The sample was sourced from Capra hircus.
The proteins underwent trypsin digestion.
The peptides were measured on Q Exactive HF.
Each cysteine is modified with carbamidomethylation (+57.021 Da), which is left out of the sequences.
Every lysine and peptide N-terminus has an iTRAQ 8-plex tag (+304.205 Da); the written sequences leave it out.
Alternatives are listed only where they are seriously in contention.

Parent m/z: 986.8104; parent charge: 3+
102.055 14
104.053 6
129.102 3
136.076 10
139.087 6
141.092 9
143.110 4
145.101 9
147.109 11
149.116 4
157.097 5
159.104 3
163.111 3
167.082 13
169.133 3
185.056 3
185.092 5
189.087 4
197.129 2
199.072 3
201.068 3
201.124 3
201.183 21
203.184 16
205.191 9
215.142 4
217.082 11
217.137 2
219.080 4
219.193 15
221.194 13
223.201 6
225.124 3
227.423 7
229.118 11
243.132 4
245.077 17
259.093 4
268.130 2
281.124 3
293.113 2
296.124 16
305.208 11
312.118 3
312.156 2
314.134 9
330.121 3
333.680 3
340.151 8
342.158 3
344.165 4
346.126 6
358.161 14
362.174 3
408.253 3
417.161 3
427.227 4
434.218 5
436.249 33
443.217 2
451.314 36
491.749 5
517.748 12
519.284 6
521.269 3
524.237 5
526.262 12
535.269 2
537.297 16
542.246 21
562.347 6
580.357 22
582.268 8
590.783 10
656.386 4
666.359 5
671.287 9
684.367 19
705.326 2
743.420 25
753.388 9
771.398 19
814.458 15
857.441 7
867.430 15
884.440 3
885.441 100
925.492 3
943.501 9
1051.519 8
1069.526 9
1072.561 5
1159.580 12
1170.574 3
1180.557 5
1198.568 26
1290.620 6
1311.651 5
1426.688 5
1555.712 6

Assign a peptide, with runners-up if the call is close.
MTFSNPSELDELMSEEAYEK
Conf.: 0.99

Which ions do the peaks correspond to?
b5 at 885.441, y1 at 451.314, b1 at 436.249, b8 at 1198.568, y3 at 743.420, y2 at 580.357, int(PSELD) at 542.246, b4 at 771.398, b3 at 684.367, int(DE) at 245.077, b2 at 537.297, int(PSE-H2O) at 296.124, y4 at 814.458, b5-H2O at 867.430, int(ELD) at 358.161, Imm-E at 102.055, int(PS-H2O) at 167.082, y7 at 1159.580, int(SE) at 217.082, int(LD) at 229.118, Imm-Y at 136.076, b4-H2O at 753.388, b7 at 1069.526, y5 at 943.501, int(PSELDE) at 671.287, int(PSE) at 314.134, b7-H2O at 1051.519, int(ELD-H2O) at 340.151, a5 at 857.441, y2-H2O at 562.347, b2-H2O at 519.284, Imm-M at 104.053, int(SEE) at 346.126, b11 at 1555.712, y8 at 1290.620, b9 at 1311.651, int(PS) at 185.092, int(PS-CO) at 157.097, b10 at 1426.688, b3-H2O at 666.359, b8-H2O at 1180.557, int(SE-CO) at 189.087, int(EE) at 259.093, int(EL) at 243.132, int(MS) at 219.080, int(SE-H2O) at 199.072, a1 at 408.253, int(SEEA) at 417.161, int(EL-H2O) at 225.124, a8 at 1170.574, int(LD-CO) at 201.124, int(MS-H2O) at 201.068, y5-H2O at 925.492, int(YE) at 293.113

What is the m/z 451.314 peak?
Ion y1 is the peak at m/z 451.314: the last residue (K), charge 1+.

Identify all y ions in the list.
y1, y2, y3, y4, y5, y7 and y8.

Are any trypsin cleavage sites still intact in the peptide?
Missed sites: 0.

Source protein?
Glycine cleavage system H protein (LOC108634030, A0A452E1E4), residues 147 to 166 (other genes whose proteins hold it: 3).